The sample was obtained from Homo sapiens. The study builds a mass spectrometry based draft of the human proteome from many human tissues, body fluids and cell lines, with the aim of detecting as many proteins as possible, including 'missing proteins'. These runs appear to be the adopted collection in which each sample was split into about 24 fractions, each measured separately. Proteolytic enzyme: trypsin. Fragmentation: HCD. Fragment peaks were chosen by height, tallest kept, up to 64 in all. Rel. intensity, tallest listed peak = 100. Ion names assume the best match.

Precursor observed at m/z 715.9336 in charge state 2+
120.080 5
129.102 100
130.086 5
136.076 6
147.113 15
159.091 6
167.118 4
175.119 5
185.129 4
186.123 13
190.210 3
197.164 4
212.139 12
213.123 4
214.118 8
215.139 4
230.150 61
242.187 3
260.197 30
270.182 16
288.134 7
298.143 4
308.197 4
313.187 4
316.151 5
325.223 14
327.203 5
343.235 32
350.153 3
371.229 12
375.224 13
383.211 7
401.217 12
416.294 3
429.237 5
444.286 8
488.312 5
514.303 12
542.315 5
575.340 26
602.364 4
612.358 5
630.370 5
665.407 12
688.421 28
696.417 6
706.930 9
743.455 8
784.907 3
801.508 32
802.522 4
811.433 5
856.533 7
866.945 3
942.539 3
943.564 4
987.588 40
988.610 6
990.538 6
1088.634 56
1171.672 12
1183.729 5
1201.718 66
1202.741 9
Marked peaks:
y1: 147.113
y2: 260.197
y3: 375.224
y4: 488.312
y5: 575.340
y6: 688.421
y7: 801.508
y8: 987.588
y9: 1088.634
y10: 1201.718
y11^2: 665.407
b2: 230.150
b3: 343.235
b4: 444.286
b7: 856.533
b8: 943.564
b10: 1171.672
y1-18: 129.102
y1-17: 130.086
y2-18: 242.187
b2-18: 212.139
b2-17: 213.123
b3-18: 325.223
p-18^2: 706.930
internal LT: 215.139
internal TW: 288.134
internal SID: 316.151
internal LTW-18: 383.211
internal LTW: 401.217
internal LSID: 429.237
internal LTWL: 514.303
Imm-W: 159.091
Putative IDs:
1. TKLTWLLSIDLK - 99%
Modifications: none | Monoisotopic mass: 1429.8545 Da | Error: -1.3 ppm | Matched intensity: 78%